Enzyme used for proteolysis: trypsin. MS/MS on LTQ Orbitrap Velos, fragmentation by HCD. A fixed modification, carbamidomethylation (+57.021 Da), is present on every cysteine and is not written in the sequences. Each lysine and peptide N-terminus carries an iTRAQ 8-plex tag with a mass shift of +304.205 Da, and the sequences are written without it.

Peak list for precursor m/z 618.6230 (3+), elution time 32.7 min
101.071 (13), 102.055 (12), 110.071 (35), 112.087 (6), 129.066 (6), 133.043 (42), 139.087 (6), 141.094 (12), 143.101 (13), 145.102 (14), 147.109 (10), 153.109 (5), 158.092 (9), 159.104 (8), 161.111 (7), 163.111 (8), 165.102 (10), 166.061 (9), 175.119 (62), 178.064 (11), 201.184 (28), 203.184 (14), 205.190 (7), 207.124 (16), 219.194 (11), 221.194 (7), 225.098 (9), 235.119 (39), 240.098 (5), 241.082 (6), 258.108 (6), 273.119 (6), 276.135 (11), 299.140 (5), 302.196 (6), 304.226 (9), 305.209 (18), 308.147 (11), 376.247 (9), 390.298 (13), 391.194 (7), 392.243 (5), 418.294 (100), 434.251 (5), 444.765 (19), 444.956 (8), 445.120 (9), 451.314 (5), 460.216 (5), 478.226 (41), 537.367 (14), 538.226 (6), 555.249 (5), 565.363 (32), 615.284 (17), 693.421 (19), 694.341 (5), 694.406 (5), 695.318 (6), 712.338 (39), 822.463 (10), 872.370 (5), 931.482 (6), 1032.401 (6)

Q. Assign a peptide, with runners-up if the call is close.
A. LFQECCPHSTDR
Probability correct: 0.99
Competing matches: none close

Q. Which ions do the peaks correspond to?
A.
101.07,immonium Q
102.06,immonium E
110.07,immonium H
112.09,immonium R-17
133.04,immonium C(cam)
158.09,y1-17
175.12,y1
207.12,internal PH-28
225.10,internal HS
235.12,internal PH
240.10,internal QE-18
258.11,internal QE
273.12,y2-17
276.14,internal FQ
299.14,y5-18^2
305.21,tag ion
308.15,y5^2
390.30,a1
391.19,y3
418.29,b1
460.22,y4-18
478.23,y4
537.37,a2
538.23,internal PHSTD
565.36,b2
615.28,y5
693.42,b3
695.32,y6-17
712.34,y6
822.46,b4
872.37,y7
1032.40,y8

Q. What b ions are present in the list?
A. b1, b2, b3 and b4.

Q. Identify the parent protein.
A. Heterogeneous nuclear ribonucleoprotein K (Hnrnpk, P61980, Rattus norvegicus), residues 180 to 191 (not unique: other genes encoding it, 4).